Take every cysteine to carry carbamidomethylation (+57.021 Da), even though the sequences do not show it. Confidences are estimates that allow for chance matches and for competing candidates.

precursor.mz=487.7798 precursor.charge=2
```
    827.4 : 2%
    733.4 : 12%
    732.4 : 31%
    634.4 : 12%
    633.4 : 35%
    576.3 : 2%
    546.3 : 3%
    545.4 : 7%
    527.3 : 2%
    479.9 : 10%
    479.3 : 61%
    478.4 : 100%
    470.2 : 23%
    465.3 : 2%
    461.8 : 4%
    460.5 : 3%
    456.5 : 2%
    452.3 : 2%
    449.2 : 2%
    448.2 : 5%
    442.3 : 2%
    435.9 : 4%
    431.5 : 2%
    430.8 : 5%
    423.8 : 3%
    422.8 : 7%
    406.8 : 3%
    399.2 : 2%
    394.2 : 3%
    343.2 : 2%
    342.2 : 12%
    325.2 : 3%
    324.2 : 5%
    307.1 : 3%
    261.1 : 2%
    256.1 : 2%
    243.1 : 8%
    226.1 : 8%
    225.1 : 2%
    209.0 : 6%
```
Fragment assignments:
y3 448.2
y4 576.3
y5 633.4
y6 732.4
y7++ 430.8
b2 243.1
b3 342.2
b4 399.2
b5 527.3
b2-H2O 225.1
b2-NH3 226.1
b3-H2O 324.2
precursor-H2O++ 478.4
y3 iso1 449.2
y5 iso1 634.4
y6 iso1 733.4
Matches:
  NKVGKWSR (almost certain, 99%)
Mods: none; Molecular formula: C43H71N15O11; Theoretical neutral mass: 973.5457 Da; Mass error: -0.7 ppm; Protein's organism: Mus musculus

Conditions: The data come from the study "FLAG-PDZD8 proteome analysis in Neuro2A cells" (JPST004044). Species: Mus musculus. The protease used was trypsin. The spectra were recorded on LTQ Orbitrap. Fragment masses are of low resolution, good to about 0.5 m/z.